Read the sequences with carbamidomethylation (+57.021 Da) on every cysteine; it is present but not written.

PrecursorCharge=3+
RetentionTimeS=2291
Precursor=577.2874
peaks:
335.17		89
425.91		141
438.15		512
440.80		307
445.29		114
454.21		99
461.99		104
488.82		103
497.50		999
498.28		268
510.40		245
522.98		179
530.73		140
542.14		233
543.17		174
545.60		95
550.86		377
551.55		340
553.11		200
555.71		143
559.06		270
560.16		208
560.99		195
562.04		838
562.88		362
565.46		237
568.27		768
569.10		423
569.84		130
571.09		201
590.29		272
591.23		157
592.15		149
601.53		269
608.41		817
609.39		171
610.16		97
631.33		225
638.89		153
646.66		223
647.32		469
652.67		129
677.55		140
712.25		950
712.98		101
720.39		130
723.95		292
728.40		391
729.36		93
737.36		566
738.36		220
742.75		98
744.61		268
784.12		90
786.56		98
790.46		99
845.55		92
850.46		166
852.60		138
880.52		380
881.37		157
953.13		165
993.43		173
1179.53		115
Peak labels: y(7)++ (425.91), y(3) (438.15), b(8)++ (440.80), b(9)++ (497.50), y(4) (551.55), b(10)++ (562.04), b(11)++ or y(5)-H2O (590.29), y(5) (608.41), y(5) 13C (609.39), y(6)-NH3 (720.39), b(13)++ (728.40), y(6) (737.36), y(6) 13C (738.36), y(7) (850.46), b(8) (880.52), b(8) 13C (881.37), b(9) (993.43), b(11) (1179.53)
Candidates: {"QGMTLYDALEGLYQK": "very likely, 90%"}
Modifications: none | Calculated mass: 1728.8393 Da | Intensity explained: 40% | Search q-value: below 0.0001 | Precursor neutral mass: 1728.840 Da | Stretches of unproven order: Q1-A8, Q14-K15

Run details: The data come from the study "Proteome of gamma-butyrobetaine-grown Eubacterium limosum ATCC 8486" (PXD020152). The sample material stems from Eubacterium limosum. Conditions of this sample: strain: ATCC 8486; genome: CP019962.1; material: cells; treatment: gamma-butyrobetaine as growth substrate; dose: 50 mM; medium: defined anaerobic low salt medium. Digestion of the proteins employed trypsin. Source instrument: Orbitrap Fusion. Fragment masses are of low resolution, good to about 0.5 m/z.